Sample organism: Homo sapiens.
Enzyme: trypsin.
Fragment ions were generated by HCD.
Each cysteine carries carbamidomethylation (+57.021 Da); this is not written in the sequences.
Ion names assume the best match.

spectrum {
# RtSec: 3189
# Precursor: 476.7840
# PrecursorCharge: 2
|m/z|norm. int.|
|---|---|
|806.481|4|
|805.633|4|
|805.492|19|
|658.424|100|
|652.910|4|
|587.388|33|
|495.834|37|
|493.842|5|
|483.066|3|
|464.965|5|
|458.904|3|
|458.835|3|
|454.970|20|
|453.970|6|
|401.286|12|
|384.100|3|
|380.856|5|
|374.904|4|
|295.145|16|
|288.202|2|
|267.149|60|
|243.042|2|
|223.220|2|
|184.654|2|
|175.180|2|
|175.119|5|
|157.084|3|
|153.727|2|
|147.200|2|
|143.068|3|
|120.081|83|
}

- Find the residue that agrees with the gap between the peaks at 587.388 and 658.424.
  The residue matching the gap of 71.036 is alanine (A), residue mass 71.037.

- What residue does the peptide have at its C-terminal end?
  Arginine, i.e. R.

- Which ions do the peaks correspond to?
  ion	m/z
y1	175.119
y2	288.202
y3	401.286
y5	587.388
y6	658.424
y7	805.492
b2	295.145
a2	267.149
immonium F	120.081

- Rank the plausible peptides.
  FFASVLIR, high

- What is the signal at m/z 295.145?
  The peak at m/z 295.145 belongs to b2, i.e. the first 2 residues (FF), charge 1+.

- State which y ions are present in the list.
  y1, y2, y3, y5, y6 and y7.

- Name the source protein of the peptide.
  Sorting nexin-14 (SNX14, Q9Y5W7), residues 172 to 179.